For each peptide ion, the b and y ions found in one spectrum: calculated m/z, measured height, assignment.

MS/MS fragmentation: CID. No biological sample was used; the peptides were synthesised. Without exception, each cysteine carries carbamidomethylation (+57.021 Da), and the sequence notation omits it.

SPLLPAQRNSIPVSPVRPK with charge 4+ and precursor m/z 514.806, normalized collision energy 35
'147.11' '1' (y1+)
'167.12' '1' (y4+++)
'185.09' '5' (b2+)
'199.47' '2' (y5+++)
'228.48' '2' (y6+++)
'244.17' '2' (y2+)
'250.17' '1' (y4++)
'261.50' '1' (y7+++)
'293.85' '1' (y8+++)
'298.70' '24' (y5++)
'331.55' '1' (y9+++)
'342.21' '19' (y6++)
'360.56' '1' (y10+++)
'391.75' '1' (y7++)
'398.57' '2' (y11+++)
'400.27' '3' (y3+)
'411.26' '15' (b4+)
'440.27' '34' (y8++)
'450.61' '4' (y12+++)
'489.28' '7' (b9++)
'493.29' '29' (y13+++)
'499.34' '17' (y4+)
'508.31' '8' (b5+)
'532.80' '8' (b10++)
'540.33' '2' (y10++)
'549.32' '100' (y15+++)
'579.35' '3' (b6+)
'587.02' '14' (y16+++)
'589.34' '45' (b11++)
'596.39' '33' (y5+)
'597.35' '12' (y11++)
'624.71' '48' (y17+++)
'637.37' '11' (b18+++)
'637.86' '11' (b12++)
'657.06' '11' (y18+++)
'675.40' '1' (y12++)
'683.42' '22' (y6+)
'687.40' '19' (b13++)
'707.41' '17' (b7+)
'730.91' '5' (b14++)
'739.43' '2' (y13++)
'779.44' '1' (b15++)
'782.49' '3' (y7+)
'823.48' '5' (y15++)
'863.51' '1' (b8+)
'879.54' '10' (y8+)
'907.03' '1' (b17++)
'936.56' '1' (y17++)
'955.55' '1' (b18++)
'977.55' '1' (b9+)
'1064.58' '1' (b10+)
'1177.67' '2' (b11+)

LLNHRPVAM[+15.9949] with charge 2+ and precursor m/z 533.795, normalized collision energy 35
'166.05' '5' (y1+)
'227.18' '9' (b2+)
'237.09' '10' (y2+)
'295.16' '1' (y5++)
'317.69' '1' (b5++)
'336.16' '1' (y3+)
'341.22' '4' (b3+)
'363.69' '9' (y6++)
'366.22' '1' (b6++)
'415.75' '13' (b7++)
'420.71' '100' (y7++)
'433.21' '30' (y4+)
'451.27' '43' (b8++)
'477.25' '28' (y8++)
'478.28' '9' (b4+)
'589.31' '30' (y5+)
'634.38' '28' (b5+)
'726.37' '33' (y6+)
'731.43' '1' (b6+)
'830.50' '9' (b7+)
'840.41' '30' (y7+)
'901.54' '9' (b8+)
'953.50' '1' (y8+)

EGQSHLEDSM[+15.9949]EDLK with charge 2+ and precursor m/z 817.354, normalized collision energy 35
'260.20' '34' (y2+)
'315.13' '2' (b3+)
'375.22' '11' (y3+)
'391.18' '1' (b7++)
'402.16' '2' (b4+)
'491.71' '1' (y8++)
'492.21' '1' (b9++)
'504.27' '11' (y4+)
'539.22' '24' (b5+)
'548.25' '4' (y9++)
'565.72' '2' (b10++)
'616.78' '30' (y10++)
'630.25' '1' (b11++)
'651.30' '12' (y5+)
'652.30' '49' (b6+)
'660.29' '27' (y11++)
'687.76' '14' (b12++)
'724.32' '6' (y12++)
'738.33' '100' (y6+)
'744.30' '8' (b13++)
'752.83' '70' (y13++)
'781.35' '34' (b7+)
'853.36' '46' (y7+)
'896.37' '69' (b8+)
'982.40' '87' (y8+)
'983.41' '32' (b9+)
'1095.49' '82' (y9+)
'1130.44' '5' (b10+)
'1232.55' '24' (y10+)
'1259.48' '11' (b11+)
'1319.58' '17' (y11+)
'1374.51' '61' (b12+)
'1447.64' '1' (y12+)
'1487.60' '23' (b13+)

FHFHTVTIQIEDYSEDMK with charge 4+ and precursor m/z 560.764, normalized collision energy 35
'190.43' '1' (b4+++)
'197.09' '4' (y3++)
'224.11' '1' (b5+++)
'257.13' '2' (b6+++)
'278.15' '5' (y2+)
'285.13' '4' (b2+)
'305.13' '5' (y5++)
'328.51' '3' (b8+++)
'335.66' '4' (b5++)
'371.19' '16' (b9+++)
'385.19' '4' (b6++)
'386.66' '18' (y6++)
'393.18' '8' (y3+)
'408.89' '24' (b10+++)
'432.20' '5' (b3+)
'435.72' '7' (b7++)
'444.18' '19' (y7++)
'451.90' '67' (b11+++)
'490.25' '35' (b12+++)
'492.26' '20' (b8++)
'508.70' '70' (y8++)
'522.22' '20' (y4+)
'544.60' '93' (b13+++)
'565.24' '1' (y9++)
'569.26' '3' (b4+)
'573.61' '9' (b14+++)
'603.62' '7' (y15+++)
'609.25' '55' (y5+)
'612.83' '100' (b10++)
'616.62' '7' (b15+++)
'629.27' '3' (y10++)
'652.64' '3' (y16+++)
'670.31' '5' (b5+)
'677.35' '47' (b11++)
'685.81' '4' (y11++)
'698.33' '8' (y17+++)
'698.65' '8' (b17+++)
'734.86' '76' (b12++)
'736.33' '12' (y12++)
'769.38' '6' (b6+)
'772.32' '22' (y6+)
'816.40' '17' (b13++)
'836.39' '2' (y14++)
'870.43' '6' (b7+)
'887.35' '63' (y7+)
'904.92' '1' (y15++)
'924.43' '1' (b15++)
'981.95' '3' (b16++)
'983.51' '2' (b8+)
'1016.39' '13' (y8+)
'1047.47' '2' (b17++)
'1111.57' '2' (b9+)
'1129.47' '1' (y9+)

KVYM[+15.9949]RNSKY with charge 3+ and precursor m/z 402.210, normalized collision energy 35
'182.08' '19' (y1+)
'199.11' '1' (y3++)
'228.17' '2' (b2+)
'256.13' '1' (y4++)
'269.64' '1' (b4++)
'310.18' '2' (y2+)
'334.18' '1' (y5++)
'347.69' '15' (b5++)
'397.21' '3' (y3+)
'407.70' '3' (y6++)
'448.23' '8' (b7++)
'489.23' '48' (y7++)
'511.25' '4' (y4+)
'512.27' '100' (b8++)
'538.27' '22' (b4+)
'538.76' '22' (y8++)
'808.41' '1' (b6+)
'814.39' '1' (y6+)
'895.45' '1' (b7+)